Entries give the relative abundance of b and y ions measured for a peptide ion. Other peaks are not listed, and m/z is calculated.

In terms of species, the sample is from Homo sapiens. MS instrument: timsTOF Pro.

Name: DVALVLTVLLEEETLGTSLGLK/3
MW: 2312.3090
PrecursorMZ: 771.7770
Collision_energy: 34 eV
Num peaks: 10
215.103 44 b2
286.140 14 b3
317.218 60 y3
399.224 33 b4
517.334 73 y5
618.382 100 y6
675.404 35 y7
788.488 15 y8
889.535 67 y9
1018.578 40 y10

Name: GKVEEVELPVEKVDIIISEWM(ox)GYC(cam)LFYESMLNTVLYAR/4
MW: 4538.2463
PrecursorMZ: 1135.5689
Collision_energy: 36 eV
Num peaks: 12
285.192 71 b3
409.219 24 y3
475.277 100 y8^2
522.303 94 y4
621.372 86 y5
722.420 53 y6
730.366 48 y12^2
803.900 72 y13^2
836.462 71 y7
946.043 48 b17^2
949.547 28 y8
1080.587 94 y9

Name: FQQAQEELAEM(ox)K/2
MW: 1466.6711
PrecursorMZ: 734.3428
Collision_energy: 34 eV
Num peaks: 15
276.134 40 b2
404.193 100 b3
423.191 80 y3
475.230 36 b4
494.228 95 y4
603.289 15 b5
607.312 91 y5
732.331 68 b6
736.355 61 y6
861.374 31 b7
865.397 90 y7
993.456 71 y8
1064.493 46 y9
1174.537 44 b10
1192.551 74 y10

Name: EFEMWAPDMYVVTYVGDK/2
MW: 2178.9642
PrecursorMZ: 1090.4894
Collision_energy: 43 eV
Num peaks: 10
319.161 89 y3
406.161 71 b3
418.230 100 y4
537.201 27 b4
682.341 33 y6
723.281 58 b5
781.409 38 y7
794.318 69 b6
880.477 29 y8
1043.541 53 y9

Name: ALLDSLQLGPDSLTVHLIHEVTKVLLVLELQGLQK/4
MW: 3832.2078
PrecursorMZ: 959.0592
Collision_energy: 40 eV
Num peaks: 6
445.277 100 y4
741.414 73 b7
815.462 43 y7
854.498 86 b8
928.546 70 y8
974.086 65 y17^2

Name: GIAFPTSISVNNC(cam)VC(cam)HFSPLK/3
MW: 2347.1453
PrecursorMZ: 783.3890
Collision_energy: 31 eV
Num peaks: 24
242.150 22 b3
357.250 30 y3
389.218 52 b4
444.282 31 y4
486.271 28 b5
587.319 34 b6
591.350 18 y5
674.351 3 b7
688.316 31 y11^2
728.409 23 y6
737.850 32 y12^2
781.366 51 y13^2
787.435 14 b8
837.908 16 y14^2
874.467 8 b9
881.424 33 y15^2
888.440 24 y7
931.948 24 y16^2
980.474 100 y17^2
987.508 20 y8
1054.009 11 y18^2
1089.527 33 y19^2
1147.539 17 y9
1375.625 9 y11